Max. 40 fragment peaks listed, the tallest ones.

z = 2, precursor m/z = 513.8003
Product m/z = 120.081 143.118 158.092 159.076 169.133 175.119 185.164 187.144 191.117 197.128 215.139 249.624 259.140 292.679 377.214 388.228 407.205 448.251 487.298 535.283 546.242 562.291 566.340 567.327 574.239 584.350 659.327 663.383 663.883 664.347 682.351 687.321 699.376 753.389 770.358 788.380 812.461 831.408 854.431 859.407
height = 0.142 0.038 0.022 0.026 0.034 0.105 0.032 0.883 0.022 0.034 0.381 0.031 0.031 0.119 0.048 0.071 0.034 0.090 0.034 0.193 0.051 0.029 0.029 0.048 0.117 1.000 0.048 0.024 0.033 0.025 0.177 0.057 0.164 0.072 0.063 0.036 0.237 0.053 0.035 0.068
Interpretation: TLLDPVGGVR, probability 0.99
Calculated monoisotopic mass: 1025.5869 Da
Mass error: -0.9 ppm
Bond coverage: 6 of 9
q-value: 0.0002
From protein: DNA ADP-ribosyl transferase (darT, O53604)
Protein positions: 211-220
Protein's organism: Mycobacterium tuberculosis
Observed mass: 1025.586 Da
Labelled peaks: 158.092 is y1-NH3+; 175.119 is y1+; 187.144 is a2+; 197.128 is b2-H2O+; 215.139 is b2+; 292.679 is y6++; 388.228 is y4+; 487.298 is y5+; 567.327 is y6-NH3+; 584.350 is y6+; 682.351 is y7-NH3+; 699.376 is y7+; 812.461 is y8+

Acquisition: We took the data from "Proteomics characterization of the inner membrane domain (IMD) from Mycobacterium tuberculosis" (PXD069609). Organism of origin: Mycobacterium tuberculosis TBR27. Experimental condition: material: inner membrane domain fraction; medium: Middlebrook 7H9 with OADC. Digestion of the proteins employed trypsin. Spectra from Q Exactive.